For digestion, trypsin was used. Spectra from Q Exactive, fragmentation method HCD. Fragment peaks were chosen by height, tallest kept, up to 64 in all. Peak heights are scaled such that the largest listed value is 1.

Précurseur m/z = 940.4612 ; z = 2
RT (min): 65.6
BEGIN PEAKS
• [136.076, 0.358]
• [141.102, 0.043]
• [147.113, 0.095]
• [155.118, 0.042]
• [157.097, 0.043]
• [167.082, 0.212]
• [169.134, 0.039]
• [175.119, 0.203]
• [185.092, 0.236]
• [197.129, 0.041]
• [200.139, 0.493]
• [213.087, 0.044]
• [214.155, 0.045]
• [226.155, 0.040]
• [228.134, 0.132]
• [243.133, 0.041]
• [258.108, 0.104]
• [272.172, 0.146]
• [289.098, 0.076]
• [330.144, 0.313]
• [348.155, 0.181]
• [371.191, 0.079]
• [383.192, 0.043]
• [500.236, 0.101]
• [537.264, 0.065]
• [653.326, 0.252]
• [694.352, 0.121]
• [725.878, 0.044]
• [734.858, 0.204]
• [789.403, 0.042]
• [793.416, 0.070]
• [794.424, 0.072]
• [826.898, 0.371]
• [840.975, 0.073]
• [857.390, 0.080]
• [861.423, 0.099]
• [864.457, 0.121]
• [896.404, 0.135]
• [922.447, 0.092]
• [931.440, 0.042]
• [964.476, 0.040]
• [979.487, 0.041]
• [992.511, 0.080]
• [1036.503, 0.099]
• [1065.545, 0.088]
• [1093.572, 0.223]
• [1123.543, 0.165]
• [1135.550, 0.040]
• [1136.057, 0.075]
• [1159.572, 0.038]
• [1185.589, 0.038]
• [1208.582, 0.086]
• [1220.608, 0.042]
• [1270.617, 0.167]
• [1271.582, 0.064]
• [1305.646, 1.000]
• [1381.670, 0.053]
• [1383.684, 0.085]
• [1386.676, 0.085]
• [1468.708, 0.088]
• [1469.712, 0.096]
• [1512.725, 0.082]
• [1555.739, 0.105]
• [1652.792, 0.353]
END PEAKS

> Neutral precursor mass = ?
The m/z less the proton mass (1.00728), all multiplied by 2, is 1878.908 Da.

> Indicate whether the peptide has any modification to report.
No.

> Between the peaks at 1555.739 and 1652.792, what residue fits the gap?
The spacing comes out at 97.053. That corresponds to proline (P), residue mass 97.053.

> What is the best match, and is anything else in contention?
{"NIPSYPDTQAVNEYLR": 0.99}

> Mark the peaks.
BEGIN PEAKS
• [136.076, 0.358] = immonium Y
• [141.102, 0.043] = ?
• [147.113, 0.095] = ?
• [155.118, 0.042] = ?
• [157.097, 0.043] = internal PS-CO
• [167.082, 0.212] = internal PS-H2O
• [169.134, 0.039] = ?
• [175.119, 0.203] = y1
• [185.092, 0.236] = internal PS
• [197.129, 0.041] = ?
• [200.139, 0.493] = a2
• [213.087, 0.044] = internal PD
• [214.155, 0.045] = ?
• [226.155, 0.040] = ?
• [228.134, 0.132] = b2
• [243.133, 0.041] = ?
• [258.108, 0.104] = ?
• [272.172, 0.146] = ?
• [289.098, 0.076] = ?
• [330.144, 0.313] = internal PSY-H2O
• [348.155, 0.181] = internal PSY
• [371.191, 0.079] = ?
• [383.192, 0.043] = ?
• [500.236, 0.101] = ?
• [537.264, 0.065] = ?
• [653.326, 0.252] = y11(2+)
• [694.352, 0.121] = y5
• [725.878, 0.044] = ?
• [734.858, 0.204] = y12(2+)
• [789.403, 0.042] = ?
• [793.416, 0.070] = y6
• [794.424, 0.072] = y6+i
• [826.898, 0.371] = y14(2+)
• [840.975, 0.073] = ?
• [857.390, 0.080] = ?
• [861.423, 0.099] = ?
• [864.457, 0.121] = y7
• [896.404, 0.135] = ?
• [922.447, 0.092] = ?
• [931.440, 0.042] = ?
• [964.476, 0.040] = ?
• [979.487, 0.041] = ?
• [992.511, 0.080] = y8
• [1036.503, 0.099] = ?
• [1065.545, 0.088] = ?
• [1093.572, 0.223] = y9
• [1123.543, 0.165] = ?
• [1135.550, 0.040] = ?
• [1136.057, 0.075] = ?
• [1159.572, 0.038] = ?
• [1185.589, 0.038] = ?
• [1208.582, 0.086] = y10
• [1220.608, 0.042] = ?
• [1270.617, 0.167] = ?
• [1271.582, 0.064] = ?
• [1305.646, 1.000] = y11
• [1381.670, 0.053] = ?
• [1383.684, 0.085] = ?
• [1386.676, 0.085] = ?
• [1468.708, 0.088] = y12
• [1469.712, 0.096] = y12+i
• [1512.725, 0.082] = ?
• [1555.739, 0.105] = y13
• [1652.792, 0.353] = y14
END PEAKS

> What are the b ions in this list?
b2.

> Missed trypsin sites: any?
Zero.